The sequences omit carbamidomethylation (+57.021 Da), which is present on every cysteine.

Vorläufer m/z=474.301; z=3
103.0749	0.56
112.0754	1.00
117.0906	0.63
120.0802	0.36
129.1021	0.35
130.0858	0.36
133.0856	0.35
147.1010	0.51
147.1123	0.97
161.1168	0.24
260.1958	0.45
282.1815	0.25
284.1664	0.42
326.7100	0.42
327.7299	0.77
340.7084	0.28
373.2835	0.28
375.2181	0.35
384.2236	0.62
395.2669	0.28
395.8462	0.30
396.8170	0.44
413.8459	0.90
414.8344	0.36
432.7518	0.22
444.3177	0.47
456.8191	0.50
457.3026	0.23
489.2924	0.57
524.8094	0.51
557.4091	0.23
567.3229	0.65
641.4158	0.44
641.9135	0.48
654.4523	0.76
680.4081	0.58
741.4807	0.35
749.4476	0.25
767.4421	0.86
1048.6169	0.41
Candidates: {"[+42.0106]-PIRTGISPLALIK": "99%"}
Modifications: acetylation on the N-terminus
Calculated mass: 1419.8813 Da
Backbone bonds with an ion: 9 of 12
From protein: Apolipoprotein B-100 (APOB, P04114)
Taxon: Homo sapiens
Peak labels:
- 147.11: y1 +K
- 260.20: y2 +I
- 373.28: y3 +L
- 444.32: y4 +A
- 557.41: y5 +L
- 654.45: y6 +P
- 327.73: y6^2+
- 741.48: y7 +S
- 641.42: y12^2+
- 567.32: b5
- 284.17: b5^2+
- 680.41: b6 +I
- 340.71: b6^2+
- 767.44: b7 +S
- 384.22: b7^2+
- 432.75: b8^2+ +P
- 489.29: b9^2+ +L
- 1048.62: b10 +A
- 524.81: b10^2+
- 129.10: y1-H2O
- 130.09: y1-NH3
- 375.22: b7-H2O^2+
- 112.08: a1
- 282.18: internal-PLA
- 395.27: internal-PLAL
- 641.91: y12^2+ 13C

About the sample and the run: The sample was taken from Homo sapiens. The enzyme used for digestion was trypsin. The spectra were recorded with HCD fragmentation.